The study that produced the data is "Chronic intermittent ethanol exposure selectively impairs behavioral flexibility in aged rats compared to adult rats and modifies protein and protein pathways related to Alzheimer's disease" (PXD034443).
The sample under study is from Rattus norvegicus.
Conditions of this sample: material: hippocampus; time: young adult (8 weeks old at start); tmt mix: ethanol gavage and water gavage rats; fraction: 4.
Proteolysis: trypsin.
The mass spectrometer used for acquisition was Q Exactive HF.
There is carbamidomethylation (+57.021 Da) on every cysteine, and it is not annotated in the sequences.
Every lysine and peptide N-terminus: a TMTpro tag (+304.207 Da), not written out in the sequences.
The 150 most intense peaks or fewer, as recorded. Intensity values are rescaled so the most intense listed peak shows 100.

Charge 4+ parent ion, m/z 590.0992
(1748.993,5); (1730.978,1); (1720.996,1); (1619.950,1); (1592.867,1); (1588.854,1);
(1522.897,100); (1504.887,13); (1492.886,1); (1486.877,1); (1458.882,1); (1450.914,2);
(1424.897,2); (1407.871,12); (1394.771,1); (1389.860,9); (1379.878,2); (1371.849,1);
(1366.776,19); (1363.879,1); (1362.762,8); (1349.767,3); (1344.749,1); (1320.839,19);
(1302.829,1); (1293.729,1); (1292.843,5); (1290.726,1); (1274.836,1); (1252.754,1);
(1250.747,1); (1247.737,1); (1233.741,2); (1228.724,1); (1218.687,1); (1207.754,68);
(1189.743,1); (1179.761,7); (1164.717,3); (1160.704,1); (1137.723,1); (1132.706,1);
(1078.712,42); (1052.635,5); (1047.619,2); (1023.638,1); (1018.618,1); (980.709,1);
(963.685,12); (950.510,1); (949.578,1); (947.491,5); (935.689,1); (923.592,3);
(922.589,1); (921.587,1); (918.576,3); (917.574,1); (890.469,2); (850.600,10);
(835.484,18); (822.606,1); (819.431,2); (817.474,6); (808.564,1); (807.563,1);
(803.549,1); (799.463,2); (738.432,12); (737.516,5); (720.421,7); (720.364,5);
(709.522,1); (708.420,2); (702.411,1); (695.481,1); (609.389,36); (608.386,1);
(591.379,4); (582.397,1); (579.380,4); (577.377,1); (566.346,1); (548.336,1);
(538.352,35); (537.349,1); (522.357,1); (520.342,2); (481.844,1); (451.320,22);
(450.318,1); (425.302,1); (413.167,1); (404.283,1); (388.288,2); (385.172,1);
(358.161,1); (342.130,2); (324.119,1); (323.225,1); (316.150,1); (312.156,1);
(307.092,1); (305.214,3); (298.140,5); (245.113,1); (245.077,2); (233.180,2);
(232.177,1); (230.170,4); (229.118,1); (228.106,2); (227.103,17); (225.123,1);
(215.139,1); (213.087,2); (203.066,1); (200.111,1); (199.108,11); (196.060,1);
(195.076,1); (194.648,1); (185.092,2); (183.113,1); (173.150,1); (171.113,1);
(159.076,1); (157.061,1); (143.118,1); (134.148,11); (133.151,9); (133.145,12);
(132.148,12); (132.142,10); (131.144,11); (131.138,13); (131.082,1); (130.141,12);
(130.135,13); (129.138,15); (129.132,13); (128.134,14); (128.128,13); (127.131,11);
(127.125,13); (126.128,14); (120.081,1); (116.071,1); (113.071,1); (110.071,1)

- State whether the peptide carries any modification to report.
  Modifications to report: none.

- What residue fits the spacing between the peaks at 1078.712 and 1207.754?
  A residue mass of 129.043, that of glutamate (E), matches the observed gap of 129.042.

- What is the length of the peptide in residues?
  A total of 13 residues.

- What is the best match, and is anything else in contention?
  1) KLLDELSDPEASK	secure, 99%

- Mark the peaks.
  b8 at 1522.90 | b5 at 1207.75 | b4 at 1078.71 | y3 at 609.39 | y2 at 538.35 | y1 at 451.32 | b6 at 1320.84 | y5 at 835.48 | internal PE at 227.10 | tag reporter at 129.14 | tag reporter at 126.13 | tag reporter at 128.13 | tag reporter at 130.14 | tag reporter at 128.13 | tag reporter at 127.13 | b8-18 at 1504.89 | tag reporter at 129.13 | tag reporter at 131.14 | tag reporter at 133.15 | y4 at 738.43 | b3 at 963.69 | b7 at 1407.87 | tag reporter at 132.15 | tag reporter at 130.14 | tag reporter at 127.13 | tag reporter at 131.14 | internal PE-28 at 199.11 | tag reporter at 134.15 | tag reporter at 132.14 | b2 at 850.60 | b7-18 at 1389.86 | tag reporter at 133.15 | a5 at 1179.76 | y4-18 at 720.42 | y5-18 at 817.47 | a6 at 1292.84 | internal PEA at 298.14 | b1 at 737.52 | b10 at 1748.99 | y3-18 at 591.38 | tag ion at 305.21 | internal DPE at 342.13 | internal DP-28 at 185.09 | a7 at 1379.88 | internal DP at 213.09 | internal DE at 245.08 | y2-18 at 520.34 | internal PE M+1 at 228.11 | a3 at 935.69 | a10 at 1721.00 | b9 at 1619.95 | internal AS-28 at 131.08 | internal AS at 159.08 | a2 at 822.61 | internal PE-28 M+1 at 200.11 | b10-18 at 1730.98 | b5-18 at 1189.74 | b6-18 at 1302.83 | internal DPE-18 at 324.12 | internal SD at 203.07 | internal PEAS at 385.17 | a1 at 709.52 | internal LDE at 358.16 | internal LSD at 316.15 | internal DPEA at 413.17 | internal LD at 229.12 | y6 at 950.51

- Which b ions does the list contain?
  b1, b2, b3, b4, b5, b6, b7, b8, b9 and b10.

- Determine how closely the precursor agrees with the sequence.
  theoretical_mz=590.0991; error=+0.2 ppm.

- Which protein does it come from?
  Dmx-like 2 (Dmxl2, F1M3W5), residues 801 to 813 (other genes whose proteins hold it: 1).

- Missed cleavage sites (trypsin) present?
  The chain stayed uncut after K1, which makes 1.